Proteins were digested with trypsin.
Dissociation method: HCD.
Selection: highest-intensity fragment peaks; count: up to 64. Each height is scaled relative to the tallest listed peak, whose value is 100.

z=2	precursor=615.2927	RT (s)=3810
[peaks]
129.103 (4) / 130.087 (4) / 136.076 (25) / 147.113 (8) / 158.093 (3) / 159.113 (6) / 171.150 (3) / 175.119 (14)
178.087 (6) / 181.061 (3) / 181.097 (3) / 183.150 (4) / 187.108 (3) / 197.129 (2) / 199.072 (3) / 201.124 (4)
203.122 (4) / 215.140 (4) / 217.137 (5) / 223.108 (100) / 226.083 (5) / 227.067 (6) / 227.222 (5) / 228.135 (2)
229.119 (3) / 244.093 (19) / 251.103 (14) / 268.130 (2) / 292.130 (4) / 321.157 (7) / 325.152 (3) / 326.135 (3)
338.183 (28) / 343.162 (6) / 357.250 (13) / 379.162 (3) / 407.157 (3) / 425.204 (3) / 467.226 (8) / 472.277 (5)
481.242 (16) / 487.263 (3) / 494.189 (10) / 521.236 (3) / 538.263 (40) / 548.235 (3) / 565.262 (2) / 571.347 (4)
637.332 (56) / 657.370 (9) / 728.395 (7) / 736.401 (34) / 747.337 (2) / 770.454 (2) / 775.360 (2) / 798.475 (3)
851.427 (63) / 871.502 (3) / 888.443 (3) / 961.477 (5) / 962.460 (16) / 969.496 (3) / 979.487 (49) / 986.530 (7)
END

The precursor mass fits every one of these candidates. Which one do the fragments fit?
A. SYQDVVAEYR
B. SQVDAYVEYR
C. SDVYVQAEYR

Answer A: SYQDVVAEYR.

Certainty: very strong, 99%
Peaks accounted for:
m/z 223.108: a2
m/z 851.427: y7
m/z 637.332: y5
m/z 979.487: y8
m/z 538.263: y4
m/z 736.401: y6
m/z 338.183: y2
m/z 136.076: Y immonium
m/z 244.093: internal QD
m/z 962.460: y8-NH3
m/z 481.242: y8-H2O(2+)
m/z 175.119: y1
m/z 251.103: b2
m/z 494.189: b4
m/z 467.226: y3
m/z 321.157: y2-NH3
m/z 343.162: internal QDV
m/z 961.477: y8-H2O
m/z 292.130: internal YQ
m/z 158.093: y1-NH3
m/z 407.157: internal YQD
m/z 379.162: b3
m/z 521.236: y4-NH3